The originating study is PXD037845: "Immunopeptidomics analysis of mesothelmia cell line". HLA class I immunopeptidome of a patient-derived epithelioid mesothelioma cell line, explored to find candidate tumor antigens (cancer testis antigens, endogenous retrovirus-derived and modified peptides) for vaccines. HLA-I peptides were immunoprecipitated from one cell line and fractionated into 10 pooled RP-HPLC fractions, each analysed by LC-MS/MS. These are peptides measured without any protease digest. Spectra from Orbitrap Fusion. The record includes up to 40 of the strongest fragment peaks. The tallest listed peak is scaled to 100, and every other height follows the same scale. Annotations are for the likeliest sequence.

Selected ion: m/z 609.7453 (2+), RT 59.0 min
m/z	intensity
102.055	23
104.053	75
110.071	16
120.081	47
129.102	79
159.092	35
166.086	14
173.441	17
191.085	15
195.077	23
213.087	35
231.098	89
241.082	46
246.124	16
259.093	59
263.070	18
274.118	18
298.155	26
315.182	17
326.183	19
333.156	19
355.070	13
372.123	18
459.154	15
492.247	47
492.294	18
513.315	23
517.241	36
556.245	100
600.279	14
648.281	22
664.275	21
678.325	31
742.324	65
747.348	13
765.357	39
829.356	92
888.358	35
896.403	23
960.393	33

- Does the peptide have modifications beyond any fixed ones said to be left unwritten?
  Yes. Reportable: oxidation on M8.

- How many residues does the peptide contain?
  9 residues.

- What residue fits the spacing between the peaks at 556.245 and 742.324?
  The match is tryptophan (W): gap 186.079, residue mass 186.079.

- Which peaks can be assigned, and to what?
  y4: 556.245
y6: 829.356
a2: 231.098
Imm-M: 104.053
y5: 742.324
b2: 259.093
Imm-F: 120.081
y4-CH4SO: 492.247
b2-H2O: 241.082
y6-CH4SO: 765.357
SWKD internal: 517.241
b7-H2O: 888.358
Imm-W: 159.092
y7: 960.393
y5-CH4SO: 678.325
a1: 102.055
y7-CH4SO: 896.403
b3-H2O: 372.123
DM(ox) internal: 263.070
SW internal: 274.118
WK internal: 315.182
SW-CO internal: 246.124
b4-H2O: 459.154
y1: 166.086

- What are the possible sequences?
  EEMSWKDM(ox)F - 99%

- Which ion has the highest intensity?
  The ion observed at m/z 556.245 is y4. It represents the last 4 residues (KDMF), charge 1+.

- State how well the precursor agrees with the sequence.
  Against the calculated m/z of 609.7439, the error is +2.3 ppm.

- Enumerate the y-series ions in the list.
  y1, y4, y5, y6 and y7.

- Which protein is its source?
  BRISC and BRCA1-A complex member 1 (BABAM1, Q9NWV8), residues 257 to 265.